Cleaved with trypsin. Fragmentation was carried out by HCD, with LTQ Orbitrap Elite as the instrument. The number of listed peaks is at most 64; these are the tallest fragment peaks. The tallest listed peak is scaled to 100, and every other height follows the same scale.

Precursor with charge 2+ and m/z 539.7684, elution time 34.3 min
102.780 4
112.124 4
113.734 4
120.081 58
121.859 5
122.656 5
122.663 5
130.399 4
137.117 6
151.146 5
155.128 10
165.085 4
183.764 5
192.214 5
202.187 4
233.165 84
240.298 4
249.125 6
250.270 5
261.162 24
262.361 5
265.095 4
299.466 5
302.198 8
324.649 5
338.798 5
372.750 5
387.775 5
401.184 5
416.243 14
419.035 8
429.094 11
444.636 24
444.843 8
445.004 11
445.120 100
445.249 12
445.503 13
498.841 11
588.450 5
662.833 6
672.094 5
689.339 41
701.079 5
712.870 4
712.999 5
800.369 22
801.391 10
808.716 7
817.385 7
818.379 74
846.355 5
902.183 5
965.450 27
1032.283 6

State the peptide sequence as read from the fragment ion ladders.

The 2+ precursor at m/z 539.7684 corresponds to a neutral mass of 1077.522 Da.

y ladder, read from the C-terminal end, beginning with water plus a proton (19.018):
y1 155.128: +136.110 = K(+8.01)
y2 302.198: +147.070 = F
y3 416.243: +114.045 = N
y? 689.339: +273.096 = a gap that may be C(+57.02) + L/I, or S + W (this step gives no order)
y? 818.379: +129.040 = E
y? 965.450: +147.071 = F
Delta (MH+ - last y): 113.08 = L/I

So far the sequence reads LFE(273.096 Da)NFK[Label:13C(6)15N(2)], with masses in place of the unread parts. Any L could be I.

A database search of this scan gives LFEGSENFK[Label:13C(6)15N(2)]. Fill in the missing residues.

273.096: GSE, 273.096 by calculation
The peptide's calculated mass is 1077.522 Da.

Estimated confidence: almost certain, 99%
Ion assignments: 155.13 y(1); 302.20 y(2); 416.24 y(3); 689.34 y(6); 818.38 y(7); 965.45 y(8); 261.16 b(2); 137.12 y(1)-H2O; 800.37 y(7)-H2O; 401.18 y(7)-NH3²⁺; 233.17 a(2); 120.08 Imm-F